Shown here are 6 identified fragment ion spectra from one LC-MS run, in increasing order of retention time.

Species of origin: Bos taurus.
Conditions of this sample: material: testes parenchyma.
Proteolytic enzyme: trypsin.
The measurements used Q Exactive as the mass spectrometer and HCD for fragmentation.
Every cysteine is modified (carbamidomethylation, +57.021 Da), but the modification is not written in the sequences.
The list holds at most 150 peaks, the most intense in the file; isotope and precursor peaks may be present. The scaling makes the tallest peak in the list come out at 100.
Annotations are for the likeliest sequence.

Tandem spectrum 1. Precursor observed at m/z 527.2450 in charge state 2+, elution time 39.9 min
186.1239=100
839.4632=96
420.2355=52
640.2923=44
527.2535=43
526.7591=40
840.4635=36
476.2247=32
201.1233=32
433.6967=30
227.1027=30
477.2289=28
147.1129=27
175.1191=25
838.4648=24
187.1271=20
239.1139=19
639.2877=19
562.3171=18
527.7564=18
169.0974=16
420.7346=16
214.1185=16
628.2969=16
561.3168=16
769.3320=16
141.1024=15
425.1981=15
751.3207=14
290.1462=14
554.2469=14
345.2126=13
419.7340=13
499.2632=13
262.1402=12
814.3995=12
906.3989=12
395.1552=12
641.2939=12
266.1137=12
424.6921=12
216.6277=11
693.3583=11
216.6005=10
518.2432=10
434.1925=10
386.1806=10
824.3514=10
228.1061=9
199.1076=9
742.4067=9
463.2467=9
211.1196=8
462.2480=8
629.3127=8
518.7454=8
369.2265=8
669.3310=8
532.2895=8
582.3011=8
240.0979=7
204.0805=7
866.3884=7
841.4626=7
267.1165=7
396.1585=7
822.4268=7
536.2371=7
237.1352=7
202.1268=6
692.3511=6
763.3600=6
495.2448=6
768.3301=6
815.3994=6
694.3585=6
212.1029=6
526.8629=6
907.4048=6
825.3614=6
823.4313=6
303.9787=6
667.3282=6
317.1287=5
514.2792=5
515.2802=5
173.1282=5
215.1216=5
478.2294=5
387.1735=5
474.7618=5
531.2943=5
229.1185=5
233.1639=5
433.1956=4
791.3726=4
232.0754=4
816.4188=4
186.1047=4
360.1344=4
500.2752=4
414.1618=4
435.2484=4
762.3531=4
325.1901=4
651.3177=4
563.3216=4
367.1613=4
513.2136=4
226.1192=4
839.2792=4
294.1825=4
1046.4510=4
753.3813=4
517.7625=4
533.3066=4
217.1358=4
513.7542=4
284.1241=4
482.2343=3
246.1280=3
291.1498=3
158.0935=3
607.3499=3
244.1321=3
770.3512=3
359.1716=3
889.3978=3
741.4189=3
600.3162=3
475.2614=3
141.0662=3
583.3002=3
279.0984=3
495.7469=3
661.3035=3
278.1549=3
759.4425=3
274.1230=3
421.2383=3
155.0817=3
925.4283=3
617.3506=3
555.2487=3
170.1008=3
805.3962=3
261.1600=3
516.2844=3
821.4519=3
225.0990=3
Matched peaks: 147.1129 [y1 +K], 262.1402 [y2 +D], 554.2469 [y4 +EY], 667.3282 [y5 +I], 814.3995 [y6 +F], 240.0979 [b2 +[Gln->pyro-Glu]-QQ], 244.1321 [y2-18], 536.2371 [y4-18], 925.4283 [y7-17], 212.1029 [a2], 359.1716 [a3], 518.2432 [parent-18^2], 518.7454 [parent-18^2 M+1], 555.2487 [y4 M+1], 815.3994 [y6 M+1]
Sequence: [Gln->pyro-Glu]-QQFIEYDK
P(correct): 0.90
Formula: C49H68N10O16 | Bond coverage: 5 of 7 | Protein match: Reticulocalbin-2 (RCN2, Q0VCQ9) | Taxon: Bos taurus | Stretches of unproven order: Q1-Q2, E5-Y6
Probable second peptide in the scan: EGPEYWDR (2+, m/z 526.23): 175.1191 [y1], 284.1241 [b3], 290.1462 [y2], 476.2247 [y3], 639.2877 [y4], 768.3301 [y5]

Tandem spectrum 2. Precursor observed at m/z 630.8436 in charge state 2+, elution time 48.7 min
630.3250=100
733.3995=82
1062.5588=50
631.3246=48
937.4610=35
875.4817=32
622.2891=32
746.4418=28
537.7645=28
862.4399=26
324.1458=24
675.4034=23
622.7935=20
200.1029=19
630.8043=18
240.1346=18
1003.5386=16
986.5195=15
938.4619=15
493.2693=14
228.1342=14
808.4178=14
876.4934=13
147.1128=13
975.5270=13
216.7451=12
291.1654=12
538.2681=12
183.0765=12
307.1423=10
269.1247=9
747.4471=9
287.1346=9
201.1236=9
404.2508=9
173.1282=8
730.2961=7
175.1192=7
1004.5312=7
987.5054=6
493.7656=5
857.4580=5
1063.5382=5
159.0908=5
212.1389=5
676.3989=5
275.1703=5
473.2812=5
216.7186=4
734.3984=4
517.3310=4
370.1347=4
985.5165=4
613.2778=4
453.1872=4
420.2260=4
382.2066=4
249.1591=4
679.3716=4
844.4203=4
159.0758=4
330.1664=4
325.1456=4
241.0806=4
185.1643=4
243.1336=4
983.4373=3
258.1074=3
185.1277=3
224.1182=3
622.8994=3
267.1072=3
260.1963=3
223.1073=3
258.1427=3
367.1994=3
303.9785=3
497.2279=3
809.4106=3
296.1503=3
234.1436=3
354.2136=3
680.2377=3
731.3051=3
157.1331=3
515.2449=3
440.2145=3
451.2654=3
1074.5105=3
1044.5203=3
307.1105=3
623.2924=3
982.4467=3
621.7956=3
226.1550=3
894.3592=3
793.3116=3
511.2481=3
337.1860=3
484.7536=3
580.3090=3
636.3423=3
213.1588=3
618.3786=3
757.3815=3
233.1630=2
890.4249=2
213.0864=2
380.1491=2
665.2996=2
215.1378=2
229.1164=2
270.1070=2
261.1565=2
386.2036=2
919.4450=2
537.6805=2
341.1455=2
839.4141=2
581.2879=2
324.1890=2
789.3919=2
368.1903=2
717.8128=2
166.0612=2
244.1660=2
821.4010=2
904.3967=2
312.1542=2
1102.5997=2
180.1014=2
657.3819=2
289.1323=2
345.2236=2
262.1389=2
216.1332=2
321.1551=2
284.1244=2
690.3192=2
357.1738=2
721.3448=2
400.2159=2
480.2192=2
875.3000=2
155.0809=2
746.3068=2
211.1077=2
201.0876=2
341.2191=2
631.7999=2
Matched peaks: 147.1128 [y1 +K], 234.1436 [y2 +S], 291.1654 [y3 +G], 404.2508 [y4 +L], 517.3310 [y5 +L], 618.3786 [y6 +T], 675.4034 [y7 +G], 746.4418 [y8 +A], 875.4817 [y9 +E], 1003.5386 [y10 +Q], 1102.5997 [y11 +V], 159.0758 [b2 +GT], 258.1427 [b3 +V], 386.2036 [b4 +Q], 515.2449 [b5 +E], 216.1332 [y2-18], 657.3819 [y7-18], 857.4580 [y9-18], 985.5165 [y10-18], 986.5195 [y10-17], 493.2693 [y10-18^2], 240.1346 [b3-18], 368.1903 [b4-18], 497.2279 [b5-18], 839.4141 [b9-18], 258.1074 [internal EAG], 357.1738 [internal VQE], 747.4471 [y8 M+1]
Sequence: GTVQEAGTLLGSK
P(correct): 0.99
Formula: C53H93N15O20 | Bond coverage: 11 of 12 | Protein match: Ankyrin repeat and MYND domain-containing protein 2 (ANKMY2, Q0VCS9) | Taxon: Bos taurus | Stretches of unproven order: G1-T2

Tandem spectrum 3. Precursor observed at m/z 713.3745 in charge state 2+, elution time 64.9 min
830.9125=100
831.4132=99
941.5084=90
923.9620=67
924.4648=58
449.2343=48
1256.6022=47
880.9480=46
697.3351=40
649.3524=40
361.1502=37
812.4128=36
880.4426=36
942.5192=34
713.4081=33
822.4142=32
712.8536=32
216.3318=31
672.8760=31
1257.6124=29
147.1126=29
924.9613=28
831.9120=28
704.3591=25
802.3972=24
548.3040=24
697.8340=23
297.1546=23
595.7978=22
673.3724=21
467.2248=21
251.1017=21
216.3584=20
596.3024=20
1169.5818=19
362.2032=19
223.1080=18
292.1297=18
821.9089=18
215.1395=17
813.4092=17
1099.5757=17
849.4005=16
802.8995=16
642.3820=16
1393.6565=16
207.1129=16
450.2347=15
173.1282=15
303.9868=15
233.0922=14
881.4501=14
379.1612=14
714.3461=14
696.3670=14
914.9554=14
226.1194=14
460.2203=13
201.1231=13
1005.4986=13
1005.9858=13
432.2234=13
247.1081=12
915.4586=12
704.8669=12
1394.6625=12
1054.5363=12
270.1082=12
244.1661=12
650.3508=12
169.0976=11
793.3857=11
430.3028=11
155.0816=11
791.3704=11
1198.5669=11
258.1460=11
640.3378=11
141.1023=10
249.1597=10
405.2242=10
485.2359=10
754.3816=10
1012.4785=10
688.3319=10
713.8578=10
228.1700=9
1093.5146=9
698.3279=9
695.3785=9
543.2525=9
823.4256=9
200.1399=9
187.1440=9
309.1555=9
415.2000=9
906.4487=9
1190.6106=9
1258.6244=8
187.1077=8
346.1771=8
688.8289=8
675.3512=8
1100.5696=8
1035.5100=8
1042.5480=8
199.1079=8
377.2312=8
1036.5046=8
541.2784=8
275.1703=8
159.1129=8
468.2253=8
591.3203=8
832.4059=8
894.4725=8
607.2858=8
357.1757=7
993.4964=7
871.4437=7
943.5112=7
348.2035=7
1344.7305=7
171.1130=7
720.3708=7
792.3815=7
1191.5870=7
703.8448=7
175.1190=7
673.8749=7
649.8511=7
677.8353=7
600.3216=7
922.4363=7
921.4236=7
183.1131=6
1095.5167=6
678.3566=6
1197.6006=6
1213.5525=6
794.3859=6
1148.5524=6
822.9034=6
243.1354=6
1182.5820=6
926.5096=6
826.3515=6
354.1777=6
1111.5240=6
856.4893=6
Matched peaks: 147.1126 [y1 +K], 430.3028 [y4 +LGL], 642.3820 [y6 +PD], 941.5084 [y9 +PMA], 1042.5480 [y10 +T], 1099.5757 [y11 +G], 649.3524 [y13^2 +PT], 226.1194 [b3 +AGP], 485.2359 [b6 +TGT], 348.2035 [y7-18^2], 541.2784 [y11-18^2], 640.3378 [y13-18^2], 309.1555 [b4-18], 467.2248 [b6-18], 1148.5524 [b13-18], 704.3591 [parent-18^2], 468.2253 [b6-18 M+1], 649.8511 [y13^2 M+1], 704.8669 [parent-18^2 M+1], 942.5192 [y9 M+1], 1100.5696 [y11 M+1]
Sequence: AGPTGTPMAPDLGLK
P(correct): 0.99
Formula: C62H104N16O20S | Bond coverage: 8 of 14 | Protein match: SURP and G-patch domain-containing protein 1 (SUGP1, A4FV64) | Taxon: Bos taurus | Stretches of unproven order: A1-G2, P7-A9, P10-D11, L12-L14
Probable second peptide in the scan: GAYSVGPLHSDLEYTVSSQK (3+, m/z 713.35): 275.1703 [y2], 292.1297 [b3], 362.2032 [y3], 379.1612 [b4], 449.2343 [y4], 548.3040 [y5], 812.4128 [y7], 1054.5363 [y9], 1256.6022 [y11], 1393.6565 [y12]

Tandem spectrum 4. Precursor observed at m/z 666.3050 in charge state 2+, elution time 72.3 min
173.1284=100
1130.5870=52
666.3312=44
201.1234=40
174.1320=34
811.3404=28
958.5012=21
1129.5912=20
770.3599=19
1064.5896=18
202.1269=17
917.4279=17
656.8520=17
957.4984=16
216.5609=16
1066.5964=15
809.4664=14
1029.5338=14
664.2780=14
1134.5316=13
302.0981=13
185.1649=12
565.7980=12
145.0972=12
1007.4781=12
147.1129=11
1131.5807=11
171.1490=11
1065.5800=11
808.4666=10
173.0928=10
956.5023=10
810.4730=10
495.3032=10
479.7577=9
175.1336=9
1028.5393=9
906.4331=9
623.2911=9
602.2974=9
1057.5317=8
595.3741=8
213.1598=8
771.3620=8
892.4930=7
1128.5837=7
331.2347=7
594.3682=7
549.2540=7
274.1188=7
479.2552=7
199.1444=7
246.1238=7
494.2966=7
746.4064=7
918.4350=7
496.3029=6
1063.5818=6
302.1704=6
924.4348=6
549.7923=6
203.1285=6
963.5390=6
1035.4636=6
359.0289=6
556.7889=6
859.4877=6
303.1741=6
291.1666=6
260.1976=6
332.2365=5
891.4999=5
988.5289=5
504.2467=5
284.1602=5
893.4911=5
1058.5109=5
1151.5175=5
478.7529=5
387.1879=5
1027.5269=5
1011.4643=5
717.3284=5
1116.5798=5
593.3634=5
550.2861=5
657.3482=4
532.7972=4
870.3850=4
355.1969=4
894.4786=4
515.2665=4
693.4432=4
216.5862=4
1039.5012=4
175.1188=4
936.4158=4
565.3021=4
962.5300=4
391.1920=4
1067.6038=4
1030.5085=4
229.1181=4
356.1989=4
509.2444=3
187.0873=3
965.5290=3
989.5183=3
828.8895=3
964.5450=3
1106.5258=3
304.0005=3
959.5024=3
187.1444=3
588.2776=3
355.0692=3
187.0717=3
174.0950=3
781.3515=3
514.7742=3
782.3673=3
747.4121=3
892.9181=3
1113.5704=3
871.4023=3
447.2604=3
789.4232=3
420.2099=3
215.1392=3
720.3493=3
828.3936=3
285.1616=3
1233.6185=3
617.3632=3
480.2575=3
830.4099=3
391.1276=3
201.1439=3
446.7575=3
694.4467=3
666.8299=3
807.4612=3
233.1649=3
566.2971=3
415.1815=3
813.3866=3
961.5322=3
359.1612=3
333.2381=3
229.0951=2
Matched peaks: 175.1188 [y1 +R], 509.2444 [y4 +YGN], 623.2911 [y5 +N], 770.3599 [y6 +F], 917.4279 [y7 +F], 1030.5085 [y8 +L], 187.0717 [b2 +GE], 302.0981 [b3 +D], 415.1815 [b4 +L], 387.1879 [a4], 771.3620 [y6 M+1], 918.4350 [y7 M+1]
Sequence: GEDLFFNYGNR
P(correct): 0.90
Formula: C60H82N16O19 | Bond coverage: 7 of 10 | Protein match: Mannose receptor C-type 1 (MRC1, A0ABI0P281) | Taxon: Bos taurus | Stretches of unproven order: G1-E2, Y8-N10

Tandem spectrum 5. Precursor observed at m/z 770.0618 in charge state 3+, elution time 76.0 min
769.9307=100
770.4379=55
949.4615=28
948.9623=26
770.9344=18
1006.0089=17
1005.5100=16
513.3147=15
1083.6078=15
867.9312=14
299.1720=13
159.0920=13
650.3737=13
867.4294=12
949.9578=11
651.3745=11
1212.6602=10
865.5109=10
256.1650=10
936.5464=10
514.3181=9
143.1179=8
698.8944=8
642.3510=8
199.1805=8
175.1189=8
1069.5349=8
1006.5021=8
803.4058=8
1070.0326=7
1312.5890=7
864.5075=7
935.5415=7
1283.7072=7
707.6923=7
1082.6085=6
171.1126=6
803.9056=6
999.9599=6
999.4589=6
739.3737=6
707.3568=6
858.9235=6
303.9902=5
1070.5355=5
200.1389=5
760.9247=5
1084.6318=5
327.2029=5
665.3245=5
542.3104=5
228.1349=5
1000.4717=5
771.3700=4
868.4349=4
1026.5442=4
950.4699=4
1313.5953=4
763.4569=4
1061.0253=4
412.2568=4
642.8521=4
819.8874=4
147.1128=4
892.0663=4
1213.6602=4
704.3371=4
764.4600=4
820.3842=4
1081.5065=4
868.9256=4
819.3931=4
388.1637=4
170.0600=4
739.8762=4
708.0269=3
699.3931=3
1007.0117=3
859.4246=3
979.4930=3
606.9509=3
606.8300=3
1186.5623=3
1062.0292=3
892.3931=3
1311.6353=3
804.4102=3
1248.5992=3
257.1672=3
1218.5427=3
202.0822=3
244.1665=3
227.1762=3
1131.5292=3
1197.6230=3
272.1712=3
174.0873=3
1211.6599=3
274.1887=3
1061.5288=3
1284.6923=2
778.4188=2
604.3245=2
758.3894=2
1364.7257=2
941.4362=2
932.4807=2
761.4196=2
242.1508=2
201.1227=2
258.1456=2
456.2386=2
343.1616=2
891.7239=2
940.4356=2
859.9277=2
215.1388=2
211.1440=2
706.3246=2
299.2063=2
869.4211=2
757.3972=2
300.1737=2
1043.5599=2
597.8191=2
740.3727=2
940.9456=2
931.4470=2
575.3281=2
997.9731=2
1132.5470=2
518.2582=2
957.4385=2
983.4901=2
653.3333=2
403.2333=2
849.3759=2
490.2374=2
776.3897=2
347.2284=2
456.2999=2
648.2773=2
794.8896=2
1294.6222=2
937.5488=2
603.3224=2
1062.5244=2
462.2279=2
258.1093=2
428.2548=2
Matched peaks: 175.1189 [y1 +R], 653.3333 [y10^2], 739.3737 [y12^2 +TA], 803.4058 [y13^2 +Q], 867.4294 [y14^2 +Q], 948.9623 [y15^2 +Y], 1005.5100 [y16^2 +L], 1069.5349 [y17^2 +Q], 171.1126 [b2 +AV], 299.1720 [b3 +Q], 412.2568 [b4 +L], 575.3281 [b5 +Y], 932.4807 [b8 +QQT], 794.8896 [y13-17^2], 858.9235 [y14-17^2], 940.4356 [y15-17^2], 1061.0253 [y17-17^2], 143.1179 [a2], 300.1737 [b3 M+1], 739.8762 [y12^2 M+1], 740.3727 [y12^2 M+2], 803.9056 [y13^2 M+1], 804.4102 [y13^2 M+2], 859.4246 [y14-17^2 M+1], 859.9277 [y14-17^2 M+2], 867.9312 [y14^2 M+1], 868.4349 [y14^2 M+2], 940.9456 [y15-17^2 M+1], 949.4615 [y15^2 M+1], 949.9578 [y15^2 M+2], 1006.0089 [y16^2 M+1], 1006.5021 [y16^2 M+2], 1007.0117 [y16^2 M+3], 1061.5288 [y17-17^2 M+1], 1062.0292 [y17-17^2 M+2], 1062.5244 [y17-17^2 M+3], 1070.0326 [y17^2 M+1], 1070.5355 [y17^2 M+2]
Sequence: AVQLYQQTANVFENEERLR
P(correct): 0.99
Formula: C100H158N30O33 | Bond coverage: 9 of 18 | Protein match: Gamma-soluble NSF attachment protein (NAPG, P81127) | Taxon: Bos taurus | Stretches of unproven order: A1-V2, N10-L18

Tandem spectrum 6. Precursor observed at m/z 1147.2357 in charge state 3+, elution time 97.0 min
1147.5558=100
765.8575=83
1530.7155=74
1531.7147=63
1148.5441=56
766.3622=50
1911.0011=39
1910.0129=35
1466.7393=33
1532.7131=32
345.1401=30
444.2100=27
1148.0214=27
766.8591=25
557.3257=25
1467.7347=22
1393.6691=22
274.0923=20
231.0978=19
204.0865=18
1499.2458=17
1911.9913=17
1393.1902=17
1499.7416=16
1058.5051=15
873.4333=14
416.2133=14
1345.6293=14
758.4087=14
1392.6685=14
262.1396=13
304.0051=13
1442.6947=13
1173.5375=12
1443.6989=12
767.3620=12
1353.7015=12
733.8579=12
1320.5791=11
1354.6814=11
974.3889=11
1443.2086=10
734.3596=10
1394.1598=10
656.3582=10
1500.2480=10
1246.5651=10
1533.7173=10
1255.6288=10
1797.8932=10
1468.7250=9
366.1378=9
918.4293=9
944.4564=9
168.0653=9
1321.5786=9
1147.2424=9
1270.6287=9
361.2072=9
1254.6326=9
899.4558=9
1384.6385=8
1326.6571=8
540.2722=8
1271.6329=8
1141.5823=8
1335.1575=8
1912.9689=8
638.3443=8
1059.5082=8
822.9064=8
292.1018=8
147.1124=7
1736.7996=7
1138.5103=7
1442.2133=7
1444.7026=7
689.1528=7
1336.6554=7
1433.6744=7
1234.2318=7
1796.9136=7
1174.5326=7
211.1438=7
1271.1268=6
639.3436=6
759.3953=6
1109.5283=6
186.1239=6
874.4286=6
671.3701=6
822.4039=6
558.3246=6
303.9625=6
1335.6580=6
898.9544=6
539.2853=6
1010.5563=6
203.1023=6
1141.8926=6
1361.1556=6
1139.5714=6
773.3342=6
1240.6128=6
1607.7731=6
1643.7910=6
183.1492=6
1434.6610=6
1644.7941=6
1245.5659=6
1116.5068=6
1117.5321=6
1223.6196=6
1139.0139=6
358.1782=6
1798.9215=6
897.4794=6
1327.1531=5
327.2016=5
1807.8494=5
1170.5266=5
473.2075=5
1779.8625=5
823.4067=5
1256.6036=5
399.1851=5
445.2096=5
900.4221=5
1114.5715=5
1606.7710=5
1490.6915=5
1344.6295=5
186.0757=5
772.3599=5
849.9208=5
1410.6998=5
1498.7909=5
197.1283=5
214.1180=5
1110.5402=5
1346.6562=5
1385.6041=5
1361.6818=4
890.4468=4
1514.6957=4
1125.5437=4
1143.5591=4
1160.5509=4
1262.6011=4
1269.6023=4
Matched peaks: 147.1124 [y1 +K], 262.1396 [y2 +D], 361.2072 [y3 +V], 557.3257 [y5 +PV], 671.3701 [y6 +N], 758.4087 [y7 +S], 873.4333 [y8 +D], 944.4564 [y9 +A], 1058.5051 [y10 +N], 1173.5375 [y11 +D], 1320.5791 [y12 +M[Oxidation]], 1433.6744 [y13 +L], 1530.7155 [y14 +P], 765.8575 [y14^2], 1643.7910 [y15 +I], 822.4039 [y15^2], 1270.6287 [y23^2], 1335.1575 [y24^2 +E], 1392.6685 [y25^2 +D], 231.0978 [b2 +TE], 345.1401 [b3 +N], 444.2100 [b4 +V], 656.3582 [b6 +LV], 900.4221 [b8 +DE], 1796.9136 [b16], 898.9544 [b16^2], 1910.0129 [b17 +I], 1442.2133 [b26^2], 1490.6915 [b27^2 +P], 733.8579 [y14-64^2], 1326.6571 [y24-17^2], 539.2853 [b5-18], 540.2722 [b5-17], 638.3443 [b6-18], 1779.8625 [b16-17], 890.4468 [b16-17^2], 203.1023 [a2], 416.2133 [a4], 1141.5823 [parent-17^3], 183.1492 [internal PL-28], 186.1239 [internal NV-28], 197.1283 [internal PV], 211.1438 [internal PL], 214.1180 [internal NV], 327.2016 [internal NVL], 358.1782 [internal PLM[Oxidation]], 473.2075 [internal PLM[Oxidation]D], 445.2096 [b4 M+1], 558.3246 [y5 M+1], 639.3436 [b6-18 M+1], 734.3596 [y14-64^2 M+1], 766.3622 [y14^2 M+1], 766.8591 [y14^2 M+2], 767.3620 [y14^2 M+3], 822.9064 [y15^2 M+1], 823.4067 [y15^2 M+2], 874.4286 [y8 M+1], 899.4558 [b16^2 M+1], 1059.5082 [y10 M+1], 1174.5326 [y11 M+1], 1271.1268 [y23^2 M+1], 1271.6329 [y23^2 M+2], 1321.5786 [y12 M+1], 1327.1531 [y24-17^2 M+1], 1335.6580 [y24^2 M+1], 1531.7147 [y14 M+1], 1532.7131 [y14 M+2], 1533.7173 [y14 M+3], 1644.7941 [y15 M+1], 1911.0011 [b17 M+1], 1911.9913 [b17 M+2]
Sequence: TENVLVDEPLIHATTYIPLM[Oxidation]DNADSNPVVDK
P(correct): 0.99
Formula: C150H239N37O53S | Bond coverage: 21 of 30 | Protein match: Kinectin 1 (KTN1, A0AAA9SFW6) | Taxon: Bos taurus | Stretches of unproven order: T1-E2, L5-V6, P9-Y16